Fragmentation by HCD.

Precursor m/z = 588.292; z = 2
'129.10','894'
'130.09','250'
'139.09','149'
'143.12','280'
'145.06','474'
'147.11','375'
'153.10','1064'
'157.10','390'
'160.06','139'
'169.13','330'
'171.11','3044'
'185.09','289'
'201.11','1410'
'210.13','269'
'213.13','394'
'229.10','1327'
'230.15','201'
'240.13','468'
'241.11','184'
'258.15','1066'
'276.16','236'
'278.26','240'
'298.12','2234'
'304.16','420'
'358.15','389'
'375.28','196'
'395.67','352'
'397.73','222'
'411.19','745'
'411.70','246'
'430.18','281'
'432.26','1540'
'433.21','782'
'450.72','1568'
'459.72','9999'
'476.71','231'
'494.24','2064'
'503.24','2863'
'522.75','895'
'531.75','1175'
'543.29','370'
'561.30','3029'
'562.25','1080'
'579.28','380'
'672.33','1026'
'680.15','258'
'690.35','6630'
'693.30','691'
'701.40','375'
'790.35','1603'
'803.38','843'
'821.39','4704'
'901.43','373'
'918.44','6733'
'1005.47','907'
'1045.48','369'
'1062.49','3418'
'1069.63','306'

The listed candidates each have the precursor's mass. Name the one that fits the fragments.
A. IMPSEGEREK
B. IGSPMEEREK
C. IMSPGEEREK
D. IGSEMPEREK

Pick B, IGSPMEEREK.

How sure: high
Marked peaks: y1+ = 147.11, y2+ = 276.16, y3+ = 432.26, y4+ = 561.30, y5+ = 690.35, y6+ = 821.39, y6++ = 411.19, y7+ = 918.44, y7++ = 459.72, y8+ = 1005.47, y8++ = 503.24, y9+ = 1062.49, y9++ = 531.75, b2+ = 171.11, b3+ = 258.15, b8++ = 450.72, y1-H2O+ = 129.10, y1-NH3+ = 130.09, y4-H2O+ = 543.29, y5-H2O+ = 672.33, y6-H2O+ = 803.38, y8-H2O++ = 494.24, y9-H2O++ = 522.75, b2-H2O+ = 153.10, b3-H2O+ = 240.13, a2+ = 143.12, a3+ = 230.15, p-H2O++ = 579.28, internal GS = 145.06, internal SP-CO = 157.10, internal SP = 185.09, internal PM-CO = 201.11, internal PM = 229.10, internal PME = 358.15